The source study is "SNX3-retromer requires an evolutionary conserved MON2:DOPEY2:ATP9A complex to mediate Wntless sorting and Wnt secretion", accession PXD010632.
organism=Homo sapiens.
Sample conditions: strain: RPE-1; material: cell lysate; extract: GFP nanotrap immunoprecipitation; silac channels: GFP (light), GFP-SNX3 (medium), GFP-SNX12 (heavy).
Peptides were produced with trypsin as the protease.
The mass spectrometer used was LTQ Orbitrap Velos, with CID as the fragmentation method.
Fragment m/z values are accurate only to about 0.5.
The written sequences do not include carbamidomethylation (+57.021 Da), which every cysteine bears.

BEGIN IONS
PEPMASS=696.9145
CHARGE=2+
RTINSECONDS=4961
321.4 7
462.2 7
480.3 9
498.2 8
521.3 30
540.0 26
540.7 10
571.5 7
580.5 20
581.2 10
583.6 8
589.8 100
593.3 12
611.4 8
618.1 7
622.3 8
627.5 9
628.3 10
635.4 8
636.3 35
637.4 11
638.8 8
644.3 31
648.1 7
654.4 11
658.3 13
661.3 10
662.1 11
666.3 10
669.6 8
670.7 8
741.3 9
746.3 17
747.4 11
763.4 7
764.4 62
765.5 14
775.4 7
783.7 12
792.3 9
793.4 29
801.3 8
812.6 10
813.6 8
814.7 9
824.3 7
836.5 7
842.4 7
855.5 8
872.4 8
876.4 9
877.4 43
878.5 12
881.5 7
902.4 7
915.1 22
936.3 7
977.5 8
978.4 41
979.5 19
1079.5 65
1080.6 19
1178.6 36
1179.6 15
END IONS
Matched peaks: 521.3 = y4 | 636.3 = y5 | 764.4 = y6 | 877.4 = y7 | 978.4 = y8 | 1079.5 = y9 | 1178.6 = y10 | 589.8 = y10²⁺ | 872.4 = b8 | 746.3 = y6-H2O | 498.2 = b5-H2O | 637.4 = y5 isotope | 765.5 = y6 isotope | 878.5 = y7 isotope | 979.5 = y8 isotope | 1080.6 = y9 isotope | 1179.6 = y10 isotope
Candidate: TIVTTLQDSIR[Label:13C(6)15N(4)]K[Label:13C(6)15N(2)] (99%)
Molecular formula: C47[13C]12H107N11[15N]6O20
Calculated mass: 1391.8103 Da
Precursor mass error: +3.0 ppm
Cleavages seen: 7 of 11
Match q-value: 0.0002
From protein: Thrombospondin-1 (THBS1, P07996)
Species: Homo sapiens